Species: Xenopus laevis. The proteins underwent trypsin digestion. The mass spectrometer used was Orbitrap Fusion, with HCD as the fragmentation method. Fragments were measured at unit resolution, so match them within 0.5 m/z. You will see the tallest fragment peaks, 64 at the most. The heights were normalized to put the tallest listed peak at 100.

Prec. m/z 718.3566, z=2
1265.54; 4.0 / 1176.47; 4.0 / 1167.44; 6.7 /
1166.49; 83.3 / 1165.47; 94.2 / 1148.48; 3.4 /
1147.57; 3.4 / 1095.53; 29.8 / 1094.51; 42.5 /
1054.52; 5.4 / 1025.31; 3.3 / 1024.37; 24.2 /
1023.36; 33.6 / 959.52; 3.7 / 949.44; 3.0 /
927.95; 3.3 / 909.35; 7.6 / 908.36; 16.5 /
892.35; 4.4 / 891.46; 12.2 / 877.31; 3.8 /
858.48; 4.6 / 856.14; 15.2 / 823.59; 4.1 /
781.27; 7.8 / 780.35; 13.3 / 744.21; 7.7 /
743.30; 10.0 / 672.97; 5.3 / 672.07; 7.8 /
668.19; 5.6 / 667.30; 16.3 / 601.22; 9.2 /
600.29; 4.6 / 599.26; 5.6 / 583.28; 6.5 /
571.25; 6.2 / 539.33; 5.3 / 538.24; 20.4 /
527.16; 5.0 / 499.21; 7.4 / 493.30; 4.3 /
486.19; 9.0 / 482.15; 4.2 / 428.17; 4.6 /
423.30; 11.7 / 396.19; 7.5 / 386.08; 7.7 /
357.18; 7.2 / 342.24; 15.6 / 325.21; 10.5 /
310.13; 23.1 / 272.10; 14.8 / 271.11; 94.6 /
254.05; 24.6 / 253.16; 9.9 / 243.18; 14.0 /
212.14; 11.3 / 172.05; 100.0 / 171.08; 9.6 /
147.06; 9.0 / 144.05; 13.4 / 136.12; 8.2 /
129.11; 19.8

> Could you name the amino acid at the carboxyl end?
K, lysine.

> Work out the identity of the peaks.
y1 +K = 147.06 | y2 +Y = 310.13 | y3 +I = 423.30 | y4 +D = 538.24 | y5 +E = 667.30 | y6 +L = 780.35 | y7 +Q = 908.36 | y8 +D = 1023.36 | y9 +A = 1094.51 | y10 +A = 1165.47 | y10^2 = 583.28 | b2 +NG = 172.05 | b3 +V = 271.11 | b4 +A = 342.24 | y1-H2O = 129.11 | y7-NH3 = 891.46 | y10-H2O = 1147.57 | b3-H2O = 253.16 | b3-NH3 = 254.05 | b4-NH3 = 325.21 | b5-NH3 = 396.19 | a2 = 144.05 | a3 = 243.18 | Y immonium = 136.12 | y4+i = 539.33 | y5+i = 668.19 | y6+i = 781.27 | y7-NH3+i = 892.35 | y7+i = 909.35 | y8+i = 1024.37 | y9+i = 1095.53 | y10+i = 1166.49

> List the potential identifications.
NGVAADQLEDIYK 0.99

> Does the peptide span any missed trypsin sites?
Zero missed sites.

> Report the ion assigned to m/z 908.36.
It is y7 at m/z 908.36: the last 7 residues (QLEDIYK), charge 1+.

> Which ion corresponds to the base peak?
The ion b2 accounts for m/z 172.05: the first 2 residues (NG), charge 1+.